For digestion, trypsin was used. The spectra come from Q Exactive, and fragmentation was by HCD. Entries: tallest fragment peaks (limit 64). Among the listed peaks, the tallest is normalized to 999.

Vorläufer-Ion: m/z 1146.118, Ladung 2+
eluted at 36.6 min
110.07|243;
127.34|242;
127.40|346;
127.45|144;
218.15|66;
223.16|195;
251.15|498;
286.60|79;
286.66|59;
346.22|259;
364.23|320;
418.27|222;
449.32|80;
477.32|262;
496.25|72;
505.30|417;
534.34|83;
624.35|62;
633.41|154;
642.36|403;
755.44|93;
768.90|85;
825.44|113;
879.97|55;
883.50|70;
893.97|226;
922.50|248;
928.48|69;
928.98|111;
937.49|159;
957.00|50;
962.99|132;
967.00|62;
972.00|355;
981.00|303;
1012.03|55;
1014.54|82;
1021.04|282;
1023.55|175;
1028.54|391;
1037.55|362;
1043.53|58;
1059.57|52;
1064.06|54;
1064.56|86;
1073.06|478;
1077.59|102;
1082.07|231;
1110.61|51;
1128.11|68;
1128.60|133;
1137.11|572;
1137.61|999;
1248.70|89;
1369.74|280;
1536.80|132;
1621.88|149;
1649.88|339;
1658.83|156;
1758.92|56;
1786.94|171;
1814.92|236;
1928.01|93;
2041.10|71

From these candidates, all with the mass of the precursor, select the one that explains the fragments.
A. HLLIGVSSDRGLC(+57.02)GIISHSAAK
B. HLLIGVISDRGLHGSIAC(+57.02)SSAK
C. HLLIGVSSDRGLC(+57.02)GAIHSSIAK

Answer C: HLLIGVSSDRGLC(+57.02)GAIHSSIAK. Totals of matched b and y ions: 19 for A, 14 for B and 31 for C.

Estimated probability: 99%
Marked peaks: 218.15 y2 | 418.27 y4 | 505.30 y5 | 642.36 y6 | 755.44 y7 | 883.50 y9 | 1043.53 y10 | 1369.74 y13 | 1658.83 y16 | 1814.92 y18 | 1928.01 y19 | 2041.10 y20 | 1021.04 y20 2+ | 1077.59 y21 2+ | 251.15 b2 | 364.23 b3 | 477.32 b4 | 534.34 b5 | 633.41 b6 | 922.50 b9 | 1248.70 b12 | 1536.80 b15 | 768.90 b15 2+ | 1649.88 b16 | 825.44 b16 2+ | 1786.94 b17 | 893.97 b17 2+ | 937.49 b18 2+ | 981.00 b19 2+ | 1037.55 b20 2+ | 1073.06 b21 2+ | 624.35 y6-H2O | 1012.03 y20-H2O 2+ | 346.22 b3-H2O | 928.48 b18-H2O 2+ | 928.98 b18-NH3 2+ | 972.00 b19-H2O 2+ | 1028.54 b20-H2O 2+ | 1064.06 b21-H2O 2+ | 1064.56 b21-NH3 2+ | 223.16 a2 | 449.32 a4 | 1621.88 a16 | 1137.11 precursor-H2O 2+ | 1137.61 precursor-NH3 2+ | 110.07 imm(H)